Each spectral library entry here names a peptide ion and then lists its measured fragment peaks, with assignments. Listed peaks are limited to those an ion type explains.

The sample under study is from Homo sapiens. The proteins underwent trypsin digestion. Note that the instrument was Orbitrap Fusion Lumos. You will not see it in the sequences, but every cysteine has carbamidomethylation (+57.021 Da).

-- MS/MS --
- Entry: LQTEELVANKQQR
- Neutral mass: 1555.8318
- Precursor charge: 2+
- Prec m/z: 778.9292
# mz, Height, annotation
175.118, 197, y1+
225.122, 164, b2-NH3+
242.149, 558, b2+
360.139, 174, int(TEE)
431.233, 220, y3+
454.234, 146, b4-H2O+
473.222, 146, int(TEEL)
658.347, 464, y11++
673.372, 261, y5+
713.866, 142, y12-NH3++
714.372, 186, b6+
744.406, 999, y6+
769.914, 196, prec-H2O++
770.404, 164, prec-NH3++
843.473, 577, y7+
956.557, 475, y8+
1214.651, 252, y10+
1315.693, 761, y11+
Probability correct: 90%

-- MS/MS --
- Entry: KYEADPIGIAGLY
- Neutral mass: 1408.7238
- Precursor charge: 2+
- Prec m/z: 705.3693
# mz, Height, annotation
136.075, 284, imm. Y
182.079, 455, y1+
242.148, 194, int(GIA)
295.167, 135, y2+
437.720, 203, b8++
607.275, 370, b5+
874.427, 648, b8+
987.507, 392, b9+
1058.535, 171, b10+
1115.571, 999, b11+
Probability correct: 99%